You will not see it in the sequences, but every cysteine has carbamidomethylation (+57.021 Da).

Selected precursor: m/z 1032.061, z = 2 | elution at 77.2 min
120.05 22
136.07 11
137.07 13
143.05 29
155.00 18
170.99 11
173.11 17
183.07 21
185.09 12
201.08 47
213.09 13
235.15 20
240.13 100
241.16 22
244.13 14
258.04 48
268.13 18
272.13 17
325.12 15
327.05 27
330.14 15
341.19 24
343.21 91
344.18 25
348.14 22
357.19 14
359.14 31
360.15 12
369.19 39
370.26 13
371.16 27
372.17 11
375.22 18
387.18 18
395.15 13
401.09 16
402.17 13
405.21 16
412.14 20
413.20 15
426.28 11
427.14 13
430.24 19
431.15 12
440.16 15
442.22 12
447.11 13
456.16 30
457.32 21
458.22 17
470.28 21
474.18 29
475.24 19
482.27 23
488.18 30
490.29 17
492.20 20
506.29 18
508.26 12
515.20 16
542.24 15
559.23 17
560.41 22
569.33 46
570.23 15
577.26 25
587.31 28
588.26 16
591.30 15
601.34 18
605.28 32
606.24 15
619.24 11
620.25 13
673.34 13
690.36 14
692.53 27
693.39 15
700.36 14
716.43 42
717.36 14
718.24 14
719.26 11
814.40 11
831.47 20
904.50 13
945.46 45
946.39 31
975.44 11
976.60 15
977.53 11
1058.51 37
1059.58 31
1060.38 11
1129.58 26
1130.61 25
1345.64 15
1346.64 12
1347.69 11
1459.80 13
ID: VTGISFITDALNDFSLTLK[+8.0142] - near certain
Molecular formula: C88[13C]6H151N19[15N]2O30; Calculated mass: 2062.1078 Da; Share of listed intensity explained: 49%; Bond coverage: 16 of 18; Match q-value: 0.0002; Source protein: rRNA biogenesis protein RRP5 (RRP5, Q05022); Residues the ladder does not order: V1-T2, T8-D9
Assigned peaks:
120.05 → immonium F
137.07 → y1-H2O
155.00 → y1
173.11 → a2
183.07 → b2-H2O
201.08 → b2
240.13 → b3-H2O
258.04 → b3
268.13 → y2
343.21 → a4
369.19 → y3
370.26 → y3 13C
371.16 → b4
430.24 → a5
440.16 → b5-H2O
458.22 → b5
482.27 → y4
569.33 → y5
570.23 → y5 13C
577.26 → a6
587.31 → b6-H2O
605.28 → b6
606.24 → b6 13C
673.34 → y12++
690.36 → a7
700.36 → b7-H2O
716.43 → y6
717.36 → y6 13C
814.40 → y7-NH3
831.47 → y7
945.46 → y8
946.39 → y8 13C
1058.51 → y9
1059.58 → y9 13C
1129.58 → y10
1345.64 → y12
1346.64 → y12 13C

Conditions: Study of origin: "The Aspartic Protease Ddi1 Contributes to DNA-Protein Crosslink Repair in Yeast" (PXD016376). Sampled organism(s): Saccharomyces cerevisiae. Digestion was done with trypsin. The measurements used Orbitrap Fusion as the mass spectrometer and HCD for fragmentation. Fragment m/z values are accurate only to about 0.5.